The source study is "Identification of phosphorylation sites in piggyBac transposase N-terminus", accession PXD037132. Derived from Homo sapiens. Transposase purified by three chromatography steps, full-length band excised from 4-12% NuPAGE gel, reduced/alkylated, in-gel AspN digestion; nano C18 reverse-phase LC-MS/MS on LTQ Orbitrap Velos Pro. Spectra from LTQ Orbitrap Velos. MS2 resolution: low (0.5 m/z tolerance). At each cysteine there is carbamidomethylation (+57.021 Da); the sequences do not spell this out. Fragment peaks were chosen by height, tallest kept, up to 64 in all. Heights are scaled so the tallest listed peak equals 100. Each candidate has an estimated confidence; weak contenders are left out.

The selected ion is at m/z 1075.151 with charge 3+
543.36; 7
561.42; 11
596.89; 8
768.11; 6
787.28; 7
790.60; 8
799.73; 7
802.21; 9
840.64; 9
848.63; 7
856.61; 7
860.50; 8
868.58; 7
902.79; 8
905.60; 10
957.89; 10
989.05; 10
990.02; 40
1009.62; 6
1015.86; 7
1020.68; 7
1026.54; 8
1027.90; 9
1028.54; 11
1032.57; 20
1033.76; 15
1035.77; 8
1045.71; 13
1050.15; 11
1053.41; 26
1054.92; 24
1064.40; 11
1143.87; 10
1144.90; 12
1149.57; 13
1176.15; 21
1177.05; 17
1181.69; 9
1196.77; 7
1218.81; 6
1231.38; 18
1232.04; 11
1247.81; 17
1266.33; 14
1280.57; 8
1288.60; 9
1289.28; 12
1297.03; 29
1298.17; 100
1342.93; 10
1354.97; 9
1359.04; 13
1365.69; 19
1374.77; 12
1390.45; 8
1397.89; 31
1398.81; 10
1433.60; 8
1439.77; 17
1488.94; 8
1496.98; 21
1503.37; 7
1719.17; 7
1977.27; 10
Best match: no confident match
Neutral mass: 3222.431 Da